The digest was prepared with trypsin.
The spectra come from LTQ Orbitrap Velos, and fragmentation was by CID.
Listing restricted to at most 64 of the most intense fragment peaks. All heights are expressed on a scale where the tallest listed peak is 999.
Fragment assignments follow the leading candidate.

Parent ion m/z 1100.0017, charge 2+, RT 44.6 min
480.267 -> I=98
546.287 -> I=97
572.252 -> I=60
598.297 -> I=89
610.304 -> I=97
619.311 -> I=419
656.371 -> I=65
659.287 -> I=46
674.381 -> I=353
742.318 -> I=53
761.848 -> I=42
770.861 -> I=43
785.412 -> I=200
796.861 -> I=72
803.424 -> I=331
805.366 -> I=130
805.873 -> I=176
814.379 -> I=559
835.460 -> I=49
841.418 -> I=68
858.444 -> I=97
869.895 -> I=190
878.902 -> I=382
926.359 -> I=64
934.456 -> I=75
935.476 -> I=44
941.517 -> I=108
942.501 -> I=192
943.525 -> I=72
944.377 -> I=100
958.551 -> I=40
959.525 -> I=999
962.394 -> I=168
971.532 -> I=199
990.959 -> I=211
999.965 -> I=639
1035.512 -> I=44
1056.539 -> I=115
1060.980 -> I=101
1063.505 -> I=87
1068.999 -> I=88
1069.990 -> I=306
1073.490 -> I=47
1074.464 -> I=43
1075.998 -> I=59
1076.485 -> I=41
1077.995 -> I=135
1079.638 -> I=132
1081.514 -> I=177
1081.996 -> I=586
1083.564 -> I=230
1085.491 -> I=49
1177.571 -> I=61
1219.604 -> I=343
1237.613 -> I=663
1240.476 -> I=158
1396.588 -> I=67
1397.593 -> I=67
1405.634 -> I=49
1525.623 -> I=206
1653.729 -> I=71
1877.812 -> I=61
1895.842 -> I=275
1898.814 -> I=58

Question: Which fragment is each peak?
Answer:
m/z 546.29: y(4)+
m/z 572.25: b(5)+
m/z 610.30: y(9)-H2O++
m/z 619.31: y(9)++
m/z 656.37: y(5)-H2O+
m/z 659.29: b(6)+
m/z 674.38: y(5)+
m/z 742.32: b(7)-H2O+
m/z 770.86: y(12)++
m/z 785.41: y(6)-H2O+
m/z 803.42: y(6)+
m/z 805.37: y(13)-H2O++
m/z 805.87: y(13)-NH3++
m/z 814.38: y(13)++
m/z 869.90: y(14)-H2O++
m/z 878.90: y(14)++
m/z 941.52: y(7)-H2O+
m/z 942.50: y(7)-NH3+
m/z 944.38: b(9)-H2O+
m/z 959.53: y(7)+
m/z 962.39: b(9)+
m/z 990.96: y(16)-H2O++
m/z 999.97: y(16)++
m/z 1056.54: y(8)-H2O+
m/z 1219.60: y(9)-H2O+
m/z 1237.61: y(9)+
m/z 1240.48: b(11)+
m/z 1396.59: b(12)+
m/z 1397.59: b(12)+ isotope
m/z 1525.62: b(13)+
m/z 1653.73: b(14)+
m/z 1895.84: b(16)+

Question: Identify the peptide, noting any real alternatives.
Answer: AQ(deam)IEESTSDYDREKLQ(deam)ER
P(correct): 98%

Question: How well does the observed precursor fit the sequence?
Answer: Referenced to the computed m/z of 1100.0060, the error is -3.9 ppm.

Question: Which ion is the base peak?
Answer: The ion y(7)+ accounts for m/z 959.525: the last 7 residues (REKLQER), charge 1+.

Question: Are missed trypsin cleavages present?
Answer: Yes: after R12 and K14 (2 in all).

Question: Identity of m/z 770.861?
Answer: Identity of m/z 770.861: y(12)++ - the last 12 residues (TSDYDREKLQER), charge 2+.